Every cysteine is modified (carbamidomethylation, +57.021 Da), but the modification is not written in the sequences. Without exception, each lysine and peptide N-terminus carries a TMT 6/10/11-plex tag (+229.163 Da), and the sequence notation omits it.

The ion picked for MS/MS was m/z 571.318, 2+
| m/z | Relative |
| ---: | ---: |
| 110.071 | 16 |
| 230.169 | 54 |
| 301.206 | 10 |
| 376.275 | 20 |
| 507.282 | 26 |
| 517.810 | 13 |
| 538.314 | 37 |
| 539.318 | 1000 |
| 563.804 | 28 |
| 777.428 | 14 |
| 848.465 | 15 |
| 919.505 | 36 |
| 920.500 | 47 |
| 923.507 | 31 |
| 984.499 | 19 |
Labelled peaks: tag ion (230.169) | b1 (301.206) | y1 (376.275) | precursor-CH4SO^2 (539.318) | y6-CH4SO (777.428)
Top hit: AGSSSM(+15.99)K - fairly confident
Theoretical neutral mass: 1140.6215 Da; Share of listed intensity explained: 80%; Bonds covered: 2 of 6; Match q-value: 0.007; From protein: Sorting nexin (SNX9, A0ABI7XMS9)

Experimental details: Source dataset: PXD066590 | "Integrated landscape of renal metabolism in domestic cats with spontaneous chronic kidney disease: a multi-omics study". Organism of origin: Felis catus. Conditions of this sample: material: kidney cortex. The digestion used trypsin. Spectra were acquired on Orbitrap Fusion Lumos.